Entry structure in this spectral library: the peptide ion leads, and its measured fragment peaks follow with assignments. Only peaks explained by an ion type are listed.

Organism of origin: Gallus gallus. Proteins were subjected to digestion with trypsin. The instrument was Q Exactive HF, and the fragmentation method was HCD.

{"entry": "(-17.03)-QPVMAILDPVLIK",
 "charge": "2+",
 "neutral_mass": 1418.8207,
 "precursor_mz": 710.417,
 "msms": {"129.102": [1000, "y1-H2O"],"130.086": [266, "y1-NH3"],"147.113": [544, "y1"],"280.166": [651, "a3"],"308.161": [267, "b3"],"310.213": [280, "int PVL"],"373.281": [223, "y3"],"411.205": [178, "a4"],"425.240": [255, "int LDPV"],"439.200": [733, "b4"],"510.238": [481, "b5"],"569.403": [843, "y5"],"684.433": [220, "y6"],"797.517": [427, "y7"],"981.634": [268, "y9"]}}
Estimated confidence: high, 99%